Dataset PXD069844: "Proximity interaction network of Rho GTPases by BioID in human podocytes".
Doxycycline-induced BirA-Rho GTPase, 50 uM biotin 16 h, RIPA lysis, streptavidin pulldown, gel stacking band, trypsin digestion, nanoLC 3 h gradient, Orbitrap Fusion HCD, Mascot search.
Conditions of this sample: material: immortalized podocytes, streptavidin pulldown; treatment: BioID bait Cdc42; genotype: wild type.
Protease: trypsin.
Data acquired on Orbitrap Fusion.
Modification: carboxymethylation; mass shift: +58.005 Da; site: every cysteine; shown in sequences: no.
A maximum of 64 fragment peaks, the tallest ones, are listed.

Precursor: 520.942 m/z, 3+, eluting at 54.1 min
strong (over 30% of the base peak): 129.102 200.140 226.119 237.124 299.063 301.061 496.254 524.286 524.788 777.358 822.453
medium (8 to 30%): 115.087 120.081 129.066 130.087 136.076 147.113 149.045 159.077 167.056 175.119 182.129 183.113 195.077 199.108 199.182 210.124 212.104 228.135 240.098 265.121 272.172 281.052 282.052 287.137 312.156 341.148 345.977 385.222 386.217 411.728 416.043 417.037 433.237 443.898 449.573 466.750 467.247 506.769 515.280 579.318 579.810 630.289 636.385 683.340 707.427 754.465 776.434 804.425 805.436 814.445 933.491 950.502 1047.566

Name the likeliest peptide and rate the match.
1. QVTGQPQN[Deamidated]ASFVKR - very strong

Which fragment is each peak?
ion	m/z
imm F	120.081
y1	175.119
a2	200.140
b2-H2O	210.124
b2	228.135
internal TGQ	287.137
b3-NH3	312.156
internal PQN[Deamidated]	341.148
y7++	411.728
y8-H2O++	466.750
y8-NH3++	467.247
b5-H2O	496.254
y9-H2O++	515.280
y9++	524.286
y9++ isotope	524.788
y10-H2O++	579.318
y10-NH3++	579.810
y5	636.385
y6	707.427
y7-H2O	804.425
y7-NH3	805.436
y7	822.453
y8-NH3	933.491
y8	950.502
y9	1047.566

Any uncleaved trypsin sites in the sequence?
1 missed: after K13.

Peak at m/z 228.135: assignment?
The peak at m/z 228.135 is the ion b2, which here means the first 2 residues (QV), charge 1+.

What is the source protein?
Torsin-1A-interacting protein 1 (TOR1AIP1, Q5JTV8), residues 322 to 335.

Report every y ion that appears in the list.
y1, y5, y6, y7, y8 and y9.